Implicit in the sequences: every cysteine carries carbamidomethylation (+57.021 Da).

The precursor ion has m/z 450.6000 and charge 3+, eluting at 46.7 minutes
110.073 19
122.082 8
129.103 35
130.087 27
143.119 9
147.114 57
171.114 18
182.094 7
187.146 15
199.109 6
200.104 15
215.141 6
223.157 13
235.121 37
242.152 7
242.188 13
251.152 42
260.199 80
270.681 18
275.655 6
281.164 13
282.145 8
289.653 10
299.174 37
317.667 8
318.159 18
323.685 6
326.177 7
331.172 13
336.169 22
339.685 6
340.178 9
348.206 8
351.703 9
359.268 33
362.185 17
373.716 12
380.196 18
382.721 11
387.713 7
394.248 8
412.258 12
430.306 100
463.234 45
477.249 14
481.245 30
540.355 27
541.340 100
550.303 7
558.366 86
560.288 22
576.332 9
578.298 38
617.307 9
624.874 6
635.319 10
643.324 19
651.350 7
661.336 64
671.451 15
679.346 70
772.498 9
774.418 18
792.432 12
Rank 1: TPHLETLQAVLK, near certain, 99%
Modifications: none; Formula: C61H104N16O18; Monoisotopic mass: 1348.7715 Da; Precursor mass error: +5.0 ppm; Explained intensity: 82%; Bonds covered: 10 of 11; From protein: PRAME family member 17 (PRAMEF17, Q5VTA0); Protein positions: 72-83; Protein's organism: Homo sapiens; Neutral mass: 1348.778 Da; Residues whose order the peaks leave open: L4-E5
Annotated peaks:
y5-NH3 541.340
y4 430.306
y5 558.366
y2 260.199
b6 679.346
b6-H2O 661.336
y1 147.114
int HL 251.152
b5 578.298
int PH 235.121
int QAV 299.174
y1-H2O 129.103
y3 359.268
int HLET 481.245
y1-NH3 130.087
b5-H2O 560.288
b3 336.169
imm H 110.073
int HLE 380.196
b7-H2O 774.418
b3-H2O 318.159
a2 171.114
int HLE-H2O 362.185
int TL-CO 187.146
int QA 200.104
y6 671.451
int PHLE 477.249
y2-H2O 242.188
int HL-CO 223.157
b6-H2O 2+ 331.172
int LQAV 412.258
b7 792.432
b5 2+ 289.653
b6 2+ 340.178
y7 772.498
int PHL 348.206
int LQ 242.152
a6 651.350
b7-H2O 2+ 387.713
a5 550.303
b2 199.109
y11 2+ 624.874
int TL 215.141

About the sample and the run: Species sampled: Homo sapiens. For digestion, trypsin was used. Ion dissociation was performed by HCD.